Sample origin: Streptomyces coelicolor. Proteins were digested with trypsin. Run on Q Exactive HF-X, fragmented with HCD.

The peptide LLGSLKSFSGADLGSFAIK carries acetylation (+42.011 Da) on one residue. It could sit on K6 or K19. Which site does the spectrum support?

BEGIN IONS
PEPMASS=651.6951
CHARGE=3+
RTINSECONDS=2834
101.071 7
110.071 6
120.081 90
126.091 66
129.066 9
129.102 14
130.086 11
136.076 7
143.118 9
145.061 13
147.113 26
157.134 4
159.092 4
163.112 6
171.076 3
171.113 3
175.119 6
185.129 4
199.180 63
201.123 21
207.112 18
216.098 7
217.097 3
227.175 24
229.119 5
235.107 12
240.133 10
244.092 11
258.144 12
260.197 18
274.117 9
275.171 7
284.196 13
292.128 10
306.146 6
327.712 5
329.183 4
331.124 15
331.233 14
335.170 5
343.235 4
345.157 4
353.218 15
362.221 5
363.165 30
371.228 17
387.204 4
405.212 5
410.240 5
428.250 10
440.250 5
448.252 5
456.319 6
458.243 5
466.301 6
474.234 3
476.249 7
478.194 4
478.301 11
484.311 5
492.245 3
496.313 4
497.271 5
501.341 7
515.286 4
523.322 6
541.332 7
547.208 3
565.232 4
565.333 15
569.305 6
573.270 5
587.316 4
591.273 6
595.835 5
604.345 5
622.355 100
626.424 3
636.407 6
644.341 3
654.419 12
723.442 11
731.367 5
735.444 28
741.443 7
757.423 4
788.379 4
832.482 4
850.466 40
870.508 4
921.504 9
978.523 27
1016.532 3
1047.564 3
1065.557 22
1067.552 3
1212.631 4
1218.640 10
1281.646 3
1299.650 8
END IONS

Supporting ion data: y6 at 622.355, y7 at 735.444 and y8 at 850.466. Fit: K6, not K19. The modification sits at K6, so the peptide is LLGSLK[+42.0106]SFSGADLGSFAIK.

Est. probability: 0.99
Fragment annotation: y1 at 147.113, y2 at 260.197, y3 at 331.233, y4 at 478.301, y5 at 565.333, y6 at 622.355, y7 at 735.444, y8 at 850.466, y9 at 921.504, y10 at 978.523, y11 at 1065.557, y12 at 1212.631, y13 at 1299.650, b2 at 227.175, b3 at 284.196, b4 at 371.228, b5 at 484.311, b6 at 654.419, b6^2 at 327.712, b7 at 741.443, b12 at 1218.640, y1-H2O at 129.102, y1-NH3 at 130.086, y6-H2O at 604.345, y13-H2O at 1281.646, b4-H2O at 353.218, b5-H2O at 466.301, b6-H2O at 636.407, b7-H2O at 723.442, b7-H2O^2 at 362.221, b8-H2O at 870.508, a2 at 199.180, a4 at 343.235, a5 at 456.319, a6 at 626.424, int GA-CO at 101.071, int GA at 129.066, int GS at 145.061, int AI-CO at 157.134, int LG at 171.113, int AI at 185.129, int SL at 201.123, int SF-CO at 207.112, int SGA at 216.098, int SF-H2O at 217.097, int DL at 229.119, int SF at 235.107, int K[+42.0106]S-H2O at 240.133, int GAD at 244.092, int K[+42.0106]S at 258.144, int FSG-H2O at 274.117, int FSG at 292.128, int SFA at 306.146, int SGAD at 331.124, int FSGA at 363.165, int K[+42.0106]SF-H2O at 387.204, int K[+42.0106]SF at 405.212, int GSLK[+42.0106] at 428.250, int K[+42.0106]SFS at 492.245, imm(F) at 120.081, imm(K(ac)-NH3) at 126.091, imm(K(ac)) at 143.118